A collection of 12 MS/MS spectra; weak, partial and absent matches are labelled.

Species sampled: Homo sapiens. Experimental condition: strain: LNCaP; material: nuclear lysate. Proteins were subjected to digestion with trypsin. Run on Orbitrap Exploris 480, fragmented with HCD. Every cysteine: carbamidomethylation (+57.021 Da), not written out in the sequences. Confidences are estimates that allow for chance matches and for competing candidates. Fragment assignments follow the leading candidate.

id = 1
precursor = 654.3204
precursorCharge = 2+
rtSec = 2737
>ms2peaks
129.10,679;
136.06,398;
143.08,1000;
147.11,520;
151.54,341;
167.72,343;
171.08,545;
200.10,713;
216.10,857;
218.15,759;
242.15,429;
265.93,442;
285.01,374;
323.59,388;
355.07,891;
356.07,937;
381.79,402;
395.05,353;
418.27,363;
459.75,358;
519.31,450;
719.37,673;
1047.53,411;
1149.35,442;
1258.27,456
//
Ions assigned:
ion	m/z
y1+ +K	147.11
y2+ +A	218.15
y4+ +SL	418.27
y5+ +T	519.31
b2+ +QS	216.10
y1-H2O+	129.10
Candidates:
1. QSTDEEVTSLAK | strong
Modifications: none | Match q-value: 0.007

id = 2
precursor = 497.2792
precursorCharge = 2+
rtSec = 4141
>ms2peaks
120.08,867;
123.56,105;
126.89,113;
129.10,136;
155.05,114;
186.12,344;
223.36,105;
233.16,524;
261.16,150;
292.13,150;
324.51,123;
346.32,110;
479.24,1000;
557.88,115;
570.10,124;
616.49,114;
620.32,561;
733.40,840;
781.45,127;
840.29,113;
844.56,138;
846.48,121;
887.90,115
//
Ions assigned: none made
Candidates: unidentified

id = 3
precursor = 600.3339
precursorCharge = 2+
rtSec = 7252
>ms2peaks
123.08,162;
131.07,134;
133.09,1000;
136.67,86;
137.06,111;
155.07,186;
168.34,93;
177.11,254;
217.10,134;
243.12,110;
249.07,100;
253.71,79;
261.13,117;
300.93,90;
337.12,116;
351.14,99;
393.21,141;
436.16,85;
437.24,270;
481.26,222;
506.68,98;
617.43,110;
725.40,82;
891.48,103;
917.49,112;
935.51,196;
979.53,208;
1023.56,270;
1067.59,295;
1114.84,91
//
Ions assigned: none made
Candidates: unidentified

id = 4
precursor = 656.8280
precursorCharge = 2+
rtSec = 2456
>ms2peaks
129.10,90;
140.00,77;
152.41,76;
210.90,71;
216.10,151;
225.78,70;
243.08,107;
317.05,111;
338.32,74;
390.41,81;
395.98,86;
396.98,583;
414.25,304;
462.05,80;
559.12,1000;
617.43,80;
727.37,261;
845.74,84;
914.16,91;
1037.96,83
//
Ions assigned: none made
Candidates: unknown

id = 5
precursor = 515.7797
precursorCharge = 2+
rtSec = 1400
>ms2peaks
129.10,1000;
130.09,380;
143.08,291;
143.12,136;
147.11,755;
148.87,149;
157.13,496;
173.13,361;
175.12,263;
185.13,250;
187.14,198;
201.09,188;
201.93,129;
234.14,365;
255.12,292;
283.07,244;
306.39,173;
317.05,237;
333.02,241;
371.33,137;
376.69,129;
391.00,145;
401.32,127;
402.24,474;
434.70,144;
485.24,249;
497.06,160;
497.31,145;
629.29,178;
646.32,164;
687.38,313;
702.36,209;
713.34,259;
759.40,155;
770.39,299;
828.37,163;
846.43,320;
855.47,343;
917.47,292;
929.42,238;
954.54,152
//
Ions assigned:
ion	m/z
y1+ +K	147.11
y5+	646.32
y6+ +L	759.40
y7+ +S	846.43
y8+ +A	917.47
b2+ +LA	185.13
y1-H2O+	129.10
y1-NH3+	130.09
y5-NH3+	629.29
a2+	157.13
Candidates:
1. LASLQQENK | strong
Modifications: none | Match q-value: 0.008

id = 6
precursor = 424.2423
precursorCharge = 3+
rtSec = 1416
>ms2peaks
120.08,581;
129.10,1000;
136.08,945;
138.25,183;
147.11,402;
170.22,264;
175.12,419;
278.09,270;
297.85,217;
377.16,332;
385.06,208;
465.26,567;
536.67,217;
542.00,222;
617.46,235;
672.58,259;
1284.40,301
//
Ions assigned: none made
Candidates: no confident match

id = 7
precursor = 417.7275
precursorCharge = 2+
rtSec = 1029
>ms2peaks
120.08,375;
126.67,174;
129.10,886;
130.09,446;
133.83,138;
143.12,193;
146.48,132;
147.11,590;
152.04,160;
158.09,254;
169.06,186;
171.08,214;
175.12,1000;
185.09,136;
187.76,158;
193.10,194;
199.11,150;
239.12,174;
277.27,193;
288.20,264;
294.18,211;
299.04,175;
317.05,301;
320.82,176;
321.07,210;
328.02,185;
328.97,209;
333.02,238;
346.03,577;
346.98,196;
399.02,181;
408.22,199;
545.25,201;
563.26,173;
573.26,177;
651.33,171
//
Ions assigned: none made
Candidates: not identified

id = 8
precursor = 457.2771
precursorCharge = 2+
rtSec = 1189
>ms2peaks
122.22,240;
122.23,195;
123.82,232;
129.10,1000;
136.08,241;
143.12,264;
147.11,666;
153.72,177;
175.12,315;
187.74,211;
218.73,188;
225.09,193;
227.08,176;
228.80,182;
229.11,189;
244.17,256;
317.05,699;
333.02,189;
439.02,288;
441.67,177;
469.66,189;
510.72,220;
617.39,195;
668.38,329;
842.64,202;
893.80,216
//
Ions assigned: none made
Candidates: no peptide assigned

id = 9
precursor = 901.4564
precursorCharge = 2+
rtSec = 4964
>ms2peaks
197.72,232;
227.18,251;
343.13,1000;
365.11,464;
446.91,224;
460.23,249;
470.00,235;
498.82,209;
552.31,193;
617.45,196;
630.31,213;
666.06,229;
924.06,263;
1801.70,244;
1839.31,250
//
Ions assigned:
ion	m/z
y5+	630.31
b2+ +LL	227.18
Candidates:
1. LLVDVDESTLSPEEQK | weak

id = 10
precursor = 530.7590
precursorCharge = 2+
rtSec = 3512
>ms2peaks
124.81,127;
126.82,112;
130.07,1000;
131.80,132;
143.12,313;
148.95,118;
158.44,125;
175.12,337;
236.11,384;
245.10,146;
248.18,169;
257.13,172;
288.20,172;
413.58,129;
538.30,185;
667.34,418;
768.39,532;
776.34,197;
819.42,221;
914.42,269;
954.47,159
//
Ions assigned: none made
Candidates: unidentified

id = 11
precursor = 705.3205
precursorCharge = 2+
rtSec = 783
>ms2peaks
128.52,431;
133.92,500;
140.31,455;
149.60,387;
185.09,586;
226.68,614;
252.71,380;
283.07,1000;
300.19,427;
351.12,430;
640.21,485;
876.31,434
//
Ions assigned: none made
Candidates: no reliable match

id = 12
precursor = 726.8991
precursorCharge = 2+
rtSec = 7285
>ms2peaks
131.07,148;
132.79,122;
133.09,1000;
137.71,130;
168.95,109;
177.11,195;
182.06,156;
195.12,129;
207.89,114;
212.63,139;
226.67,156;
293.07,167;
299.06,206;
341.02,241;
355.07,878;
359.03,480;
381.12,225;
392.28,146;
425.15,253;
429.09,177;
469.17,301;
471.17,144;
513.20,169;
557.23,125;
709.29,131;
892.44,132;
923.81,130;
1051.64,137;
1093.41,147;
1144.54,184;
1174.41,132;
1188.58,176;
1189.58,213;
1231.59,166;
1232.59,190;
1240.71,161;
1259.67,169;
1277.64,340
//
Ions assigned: none made
Candidates: unassigned